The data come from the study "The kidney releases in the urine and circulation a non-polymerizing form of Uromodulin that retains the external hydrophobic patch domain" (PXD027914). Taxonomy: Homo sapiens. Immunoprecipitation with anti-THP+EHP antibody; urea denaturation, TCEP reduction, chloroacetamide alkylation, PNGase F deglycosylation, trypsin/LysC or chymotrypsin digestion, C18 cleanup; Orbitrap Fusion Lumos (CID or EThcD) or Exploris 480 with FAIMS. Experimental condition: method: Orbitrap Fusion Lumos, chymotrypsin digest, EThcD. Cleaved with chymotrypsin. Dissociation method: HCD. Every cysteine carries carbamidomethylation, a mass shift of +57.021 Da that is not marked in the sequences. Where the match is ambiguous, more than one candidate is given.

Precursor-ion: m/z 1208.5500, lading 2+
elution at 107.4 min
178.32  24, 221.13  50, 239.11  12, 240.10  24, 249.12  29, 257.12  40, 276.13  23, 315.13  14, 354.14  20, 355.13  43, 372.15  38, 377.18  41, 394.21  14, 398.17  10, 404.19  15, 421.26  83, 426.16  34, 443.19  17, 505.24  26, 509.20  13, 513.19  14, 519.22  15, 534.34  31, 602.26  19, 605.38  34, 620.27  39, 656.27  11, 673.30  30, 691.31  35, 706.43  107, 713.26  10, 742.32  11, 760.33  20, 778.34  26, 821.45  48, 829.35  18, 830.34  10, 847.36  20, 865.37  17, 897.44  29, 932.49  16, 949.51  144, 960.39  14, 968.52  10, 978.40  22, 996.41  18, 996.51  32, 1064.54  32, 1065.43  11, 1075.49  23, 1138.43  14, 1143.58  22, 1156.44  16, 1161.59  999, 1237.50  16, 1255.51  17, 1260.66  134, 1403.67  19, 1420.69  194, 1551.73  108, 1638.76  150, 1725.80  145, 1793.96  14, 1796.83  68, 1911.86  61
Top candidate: TFQQN(+0.98)ASSMCVPDQDTAIRVF (confidence 99%)
Precursor error: +0.8 ppm | Explained intensity: 89% | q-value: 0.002 | Observed mass: 2415.085 Da | Residues whose order the peaks leave open: T1-F2, R19-F21
Fragment ions:
421.26: y3
534.34: y4
605.38: y5
706.43: y6
821.45: y7
949.51: y8
1064.54: y9
1161.59: y10
1260.66: y11
1420.69: y12
1551.73: y13
1638.76: y14
1725.80: y15
1796.83: y16
1911.86: y17
249.12: b2
377.18: b3
505.24: b4
620.27: b5
691.31: b6
778.34: b7
865.37: b8
996.41: b9
1156.44: b10
1255.51: b11
932.49: y8-NH3
1143.58: y10-H2O
1403.67: y12-NH3
1075.49: y19-H2O 2+
602.26: b5-H2O
673.30: b6-H2O
760.33: b7-H2O
847.36: b8-H2O
978.40: b9-H2O
1138.43: b10-H2O
1237.50: b11-H2O
221.13: a2
257.12: int(QQ)
276.13: int(FQ)
315.13: int(QN(+0.98)A)
372.15: int(QQN(+0.98))
404.19: int(FQQ)
443.19: int(QQN(+0.98)A)
519.22: int(FQQN(+0.98))